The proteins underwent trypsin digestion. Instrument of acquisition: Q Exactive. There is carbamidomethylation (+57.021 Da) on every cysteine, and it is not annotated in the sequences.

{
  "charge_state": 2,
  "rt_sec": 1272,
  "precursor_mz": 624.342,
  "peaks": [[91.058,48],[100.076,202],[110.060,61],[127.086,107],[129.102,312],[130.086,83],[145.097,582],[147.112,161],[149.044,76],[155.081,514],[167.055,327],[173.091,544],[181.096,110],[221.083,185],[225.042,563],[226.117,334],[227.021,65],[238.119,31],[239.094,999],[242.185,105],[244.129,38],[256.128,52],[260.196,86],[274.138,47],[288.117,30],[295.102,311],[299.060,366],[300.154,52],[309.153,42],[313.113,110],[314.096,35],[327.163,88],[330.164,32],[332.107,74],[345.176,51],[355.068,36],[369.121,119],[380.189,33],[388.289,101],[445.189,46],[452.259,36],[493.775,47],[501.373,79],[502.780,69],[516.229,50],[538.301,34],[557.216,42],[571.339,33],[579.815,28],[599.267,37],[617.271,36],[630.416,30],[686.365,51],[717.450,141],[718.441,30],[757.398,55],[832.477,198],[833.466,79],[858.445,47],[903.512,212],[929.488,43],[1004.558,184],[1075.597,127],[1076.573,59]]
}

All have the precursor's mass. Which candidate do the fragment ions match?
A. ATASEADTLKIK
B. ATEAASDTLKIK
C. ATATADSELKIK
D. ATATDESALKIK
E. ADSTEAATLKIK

C fits best. Ion types: b and y; matched: 11 for A, 8 for B, 16 for C, 13 for D and 4 for E.

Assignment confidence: 99%
Assignments: {"147.112": "y1", "260.196": "y2", "388.289": "y3", "501.373": "y4", "630.416": "y5", "717.450": "y6", "832.477": "y7", "903.512": "y8", "452.259": "y8(2+)", "1004.558": "y9", "502.780": "y9(2+)", "1075.597": "y10", "538.301": "y10(2+)", "173.091": "b2", "244.129": "b3", "345.176": "b4", "129.102": "y1-H2O", "130.086": "y1-NH3", "242.185": "y2-H2O", "493.775": "y9-H2O(2+)", "579.815": "y11-H2O(2+)", "155.081": "b2-H2O", "226.117": "b3-H2O", "327.163": "b4-H2O", "145.097": "a2", "256.128": "internal-TAT-H2O", "274.138": "internal-TAT", "288.117": "internal-TAD", "314.096": "internal-DSE-H2O", "330.164": "internal-SEL", "332.107": "internal-DSE", "445.189": "internal-DSEL"}